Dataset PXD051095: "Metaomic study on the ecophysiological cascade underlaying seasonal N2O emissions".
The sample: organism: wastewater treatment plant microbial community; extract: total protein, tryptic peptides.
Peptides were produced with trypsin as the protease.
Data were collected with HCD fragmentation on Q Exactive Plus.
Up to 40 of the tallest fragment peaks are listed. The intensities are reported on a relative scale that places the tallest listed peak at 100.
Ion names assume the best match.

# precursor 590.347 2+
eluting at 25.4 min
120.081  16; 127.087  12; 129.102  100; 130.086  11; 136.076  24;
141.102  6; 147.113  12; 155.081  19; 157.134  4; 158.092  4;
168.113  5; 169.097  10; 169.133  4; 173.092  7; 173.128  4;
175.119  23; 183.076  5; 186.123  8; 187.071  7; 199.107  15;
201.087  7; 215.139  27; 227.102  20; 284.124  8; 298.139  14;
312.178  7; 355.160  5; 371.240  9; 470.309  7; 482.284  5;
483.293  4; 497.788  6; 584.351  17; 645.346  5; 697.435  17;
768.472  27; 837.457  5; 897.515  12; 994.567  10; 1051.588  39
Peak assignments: 215.139 = y2 +PV; 371.240 = y3 +R; 470.309 = y4 +V; 584.351 = y5 +N; 697.435 = y6 +L; 768.472 = y7 +A; 897.515 = y8 +E; 994.567 = y9 +P; 497.788 = y9^2; 1051.588 = y10 +G; 186.123 = b2 +KG; 168.113 = b2-H2O; 169.097 = b2-NH3; 284.124 = GPE internal; 298.139 = PEA internal; 355.160 = GPEA internal
Proposed peptides:
* KGPEALNVRPV | 0.99
Modified residues: none
Chemical formula: C52H90N16O15
Explained intensity: 40%
Bonds covered: 9 of 10
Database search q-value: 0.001
From protein: Cold-shock protein (cspC, R4YZ43)
Residues: 56-66
Neutral mass: 1178.679 Da
Residues whose order the peaks leave open: P10-V11